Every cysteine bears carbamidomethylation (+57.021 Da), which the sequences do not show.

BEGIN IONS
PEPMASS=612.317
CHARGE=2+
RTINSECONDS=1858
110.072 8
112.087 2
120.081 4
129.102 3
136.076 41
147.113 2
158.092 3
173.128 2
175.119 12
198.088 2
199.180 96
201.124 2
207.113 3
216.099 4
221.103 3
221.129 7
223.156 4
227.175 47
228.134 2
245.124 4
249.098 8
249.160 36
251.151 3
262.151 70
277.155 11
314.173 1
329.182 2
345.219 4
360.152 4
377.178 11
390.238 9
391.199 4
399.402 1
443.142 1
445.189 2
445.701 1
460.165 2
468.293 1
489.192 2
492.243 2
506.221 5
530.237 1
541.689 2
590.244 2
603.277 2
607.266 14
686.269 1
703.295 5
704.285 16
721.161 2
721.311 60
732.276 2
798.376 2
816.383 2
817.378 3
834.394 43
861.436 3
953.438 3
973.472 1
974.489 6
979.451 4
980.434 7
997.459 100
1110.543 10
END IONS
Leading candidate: IIYINTEDSR 99%
Molecular formula: C53H86N14O19
Neutral mass: 1222.619 Da
Residues the ladder does not order: none
Fragment assignments: 175.119 [y1], 262.151 [y2], 377.178 [y3], 506.221 [y4], 607.266 [y5], 721.311 [y6], 834.394 [y7], 997.459 [y8], 1110.543 [y9], 227.175 [b2], 390.238 [b3], 158.092 [y1-17], 245.124 [y2-17], 360.152 [y3-17], 489.192 [y4-17], 590.244 [y5-17], 703.295 [y6-18], 704.285 [y6-17], 816.383 [y7-18], 979.451 [y8-18], 980.434 [y8-17], 199.180 [a2], 198.088 [int. NT-18], 216.099 [int. NT], 228.134 [int. IN], 249.160 [int. IY-28], 277.155 [int. IY], 329.182 [int. INT], 391.199 [int. YIN], 460.165 [int. NTED], 492.243 [int. YINT], 112.087 [imm. R-17], 136.076 [imm. Y]

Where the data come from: The sample: run type: standard. Fragmented using HCD. These are synthetic peptides, not a digest.